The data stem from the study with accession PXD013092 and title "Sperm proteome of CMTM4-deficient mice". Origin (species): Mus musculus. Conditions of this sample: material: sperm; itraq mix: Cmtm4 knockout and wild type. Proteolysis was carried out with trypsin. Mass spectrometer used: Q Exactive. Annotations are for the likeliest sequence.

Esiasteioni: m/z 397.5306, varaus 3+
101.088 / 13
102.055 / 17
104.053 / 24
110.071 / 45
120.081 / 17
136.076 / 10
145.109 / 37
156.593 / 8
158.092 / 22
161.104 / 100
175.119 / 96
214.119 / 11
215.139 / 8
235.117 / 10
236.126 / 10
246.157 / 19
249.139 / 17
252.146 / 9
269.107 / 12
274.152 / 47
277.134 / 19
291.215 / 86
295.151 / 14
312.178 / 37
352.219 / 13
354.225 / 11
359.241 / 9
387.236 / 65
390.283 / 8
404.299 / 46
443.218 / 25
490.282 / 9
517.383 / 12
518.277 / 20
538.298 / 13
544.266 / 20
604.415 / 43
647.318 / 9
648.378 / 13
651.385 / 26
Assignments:
175.119	y1
312.178	y2
156.593	y2++
443.218	y3
544.266	y4
274.152	b1
387.236	b2
518.277	b3
647.318	b4
158.092	y1-NH3
295.151	y2-NH3
246.157	a1
359.241	a2
490.282	a3
269.107	int MH
102.055	imm E
104.053	imm M
110.071	imm H
145.109	cleaved tag
Candidate peptides:
1. [+144.1021]-ELMETMHR (almost certain, 99%)
Modifications: an iTRAQ 4-plex tag on the N-terminus
Molecular formula: C46[13C]3H83N14[15N]O15S2
Calculated mass: 1189.5705 Da
Mass error: -0.5 ppm
Backbone bonds with an ion: 7 of 7
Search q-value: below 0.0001
From protein: Vacuolar protein sorting-associated protein 28 homolog (Vps28, Q9D1C8)
Location: 159-166
Stretches of unproven order: none